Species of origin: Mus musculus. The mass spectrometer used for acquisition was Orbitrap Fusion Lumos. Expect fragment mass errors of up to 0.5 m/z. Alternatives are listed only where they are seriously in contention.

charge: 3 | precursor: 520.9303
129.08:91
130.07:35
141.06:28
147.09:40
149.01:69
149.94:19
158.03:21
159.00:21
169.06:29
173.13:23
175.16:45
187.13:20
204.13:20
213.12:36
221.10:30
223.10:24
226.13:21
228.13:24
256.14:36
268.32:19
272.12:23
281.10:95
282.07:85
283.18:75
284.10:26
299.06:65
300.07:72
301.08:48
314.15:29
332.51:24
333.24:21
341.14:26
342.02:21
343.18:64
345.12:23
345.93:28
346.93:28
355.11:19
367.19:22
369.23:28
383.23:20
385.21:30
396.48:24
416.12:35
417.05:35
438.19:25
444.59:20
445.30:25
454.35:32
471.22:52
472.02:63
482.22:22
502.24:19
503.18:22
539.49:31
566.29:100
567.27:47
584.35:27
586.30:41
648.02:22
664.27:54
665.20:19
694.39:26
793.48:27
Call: APDTVSVVKPGS(ph)PAR
Confidence in the match: 99%
Calculated monoisotopic mass: 1559.7709 Da
Error: -1.2 ppm
Share of listed intensity explained: 25%
Backbone bonds with an ion: 6 of 14
Protein: RNA exonuclease 1 homolog (Rexo1, Q7TT28)
Location: 342-356
Organism: Mus musculus
Residues the ladder does not order: A1-P2, D3-V5, S6-K9, G11-S12, P13-A14
Peak labels:
y6-H3PO4 566.29
y3 343.18
y6 664.27
y5 567.27
y1 175.16
a3 256.14
y10 2+ 539.49
b4 or b8 2+ 385.21
b2 169.06
a2 141.06
y8-H3PO4 793.48
y2-H2O 228.13
y13-H3PO4 2+ 648.02
b4-H2O 367.19
y6 isotope 665.20